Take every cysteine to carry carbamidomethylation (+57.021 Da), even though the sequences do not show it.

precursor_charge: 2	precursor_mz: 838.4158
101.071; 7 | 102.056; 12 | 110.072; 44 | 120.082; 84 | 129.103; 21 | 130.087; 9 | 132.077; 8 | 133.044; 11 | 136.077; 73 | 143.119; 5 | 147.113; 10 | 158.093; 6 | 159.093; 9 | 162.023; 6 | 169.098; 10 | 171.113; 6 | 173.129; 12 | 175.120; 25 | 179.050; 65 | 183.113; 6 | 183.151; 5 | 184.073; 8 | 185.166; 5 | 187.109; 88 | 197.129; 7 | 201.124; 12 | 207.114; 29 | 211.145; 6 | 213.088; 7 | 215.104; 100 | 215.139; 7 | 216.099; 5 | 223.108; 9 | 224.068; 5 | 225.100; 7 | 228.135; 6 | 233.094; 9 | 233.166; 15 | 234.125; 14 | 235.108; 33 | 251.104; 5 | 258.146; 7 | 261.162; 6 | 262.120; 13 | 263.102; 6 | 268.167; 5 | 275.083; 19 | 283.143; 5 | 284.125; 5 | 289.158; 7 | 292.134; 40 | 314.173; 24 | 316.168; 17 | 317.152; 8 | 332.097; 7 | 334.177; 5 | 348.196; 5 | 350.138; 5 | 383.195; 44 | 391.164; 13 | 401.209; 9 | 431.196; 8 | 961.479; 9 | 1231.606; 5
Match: NCGIFDVSHMLQVR
Match confidence: strong, 90%
Other contenders: none close
PTMs: only the fixed ones
Theoretical neutral mass: 1674.7970 Da
Observed mass: 1674.817 Da
Stretches of unproven order: N1-C2, F5-V13
Interpreted peaks: 101.071 (imm Q); 110.072 (imm H); 120.082 (imm F); 133.044 (imm C(cam)); 158.093 (y1-NH3+); 175.120 (y1+); 275.083 (b2+); 332.097 (b3+); 1231.606 (y10+)

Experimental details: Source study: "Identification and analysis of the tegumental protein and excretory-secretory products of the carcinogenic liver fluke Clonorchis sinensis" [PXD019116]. The study covers Rattus norvegicus and Clonorchis sinensis. Sample details: time: adult stage. The proteins were cleaved with trypsin. Run on LTQ Orbitrap Elite.